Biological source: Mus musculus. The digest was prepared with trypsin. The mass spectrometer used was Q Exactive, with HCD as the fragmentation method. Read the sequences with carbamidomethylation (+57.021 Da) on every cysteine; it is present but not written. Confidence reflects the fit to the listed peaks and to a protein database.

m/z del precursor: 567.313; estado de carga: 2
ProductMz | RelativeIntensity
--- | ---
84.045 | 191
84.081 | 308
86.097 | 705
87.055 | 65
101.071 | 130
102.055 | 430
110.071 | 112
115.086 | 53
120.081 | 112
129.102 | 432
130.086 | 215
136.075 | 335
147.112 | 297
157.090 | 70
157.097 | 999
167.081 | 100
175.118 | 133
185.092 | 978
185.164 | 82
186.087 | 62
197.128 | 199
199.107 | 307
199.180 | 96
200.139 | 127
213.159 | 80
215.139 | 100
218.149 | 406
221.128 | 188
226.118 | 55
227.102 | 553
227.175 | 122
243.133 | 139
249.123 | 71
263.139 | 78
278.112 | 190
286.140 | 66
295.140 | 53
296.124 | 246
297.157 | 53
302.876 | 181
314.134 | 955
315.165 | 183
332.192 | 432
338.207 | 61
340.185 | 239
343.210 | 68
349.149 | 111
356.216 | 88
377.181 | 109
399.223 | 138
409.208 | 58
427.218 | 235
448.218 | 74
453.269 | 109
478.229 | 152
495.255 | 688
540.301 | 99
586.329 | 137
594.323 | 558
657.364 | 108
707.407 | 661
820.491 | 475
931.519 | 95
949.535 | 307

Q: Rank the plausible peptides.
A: SPQ(deam)LLVYNAK
Reliability: 99%
Other candidates: none found

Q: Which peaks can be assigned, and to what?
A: a2 = 157.097, b2 = 185.092, b3 = 314.134, imm L/I = 86.097, y4 = 495.255, y6 = 707.407, y5 = 594.323, internal-PQ(deam) = 227.102, y7 = 820.491, y1-H2O = 129.102, y3 = 332.192, y2 = 218.149, imm Y = 136.075, imm K-NH3 = 84.081, y8 = 949.535, internal-PQ(deam)-CO = 199.107, y1 = 147.112, b3-H2O = 296.124, internal-PQ(deam)L = 340.185, b4 = 427.218, y1-NH3 = 130.086, internal-YN = 278.112, y3-NH3 = 315.165, y4-NH3 = 478.229, internal-Q(deam)L = 243.133, a4 = 399.223, y2-H2O = 200.139, internal-LL = 227.175, internal-YNA = 349.149, internal-VYN = 377.181, internal-PQ(deam)LL = 453.269, b2-H2O = 167.081, internal-Q(deam)L-CO = 215.139, b5 = 540.301, internal-LL-CO = 199.180, internal-Q(deam)LL = 356.216, internal-LV-CO = 185.164, internal-LV = 213.159, internal-VY = 263.139, internal-VYNA = 448.218, a3 = 286.140, imm N = 87.055, internal-NA = 186.087, b4-H2O = 409.208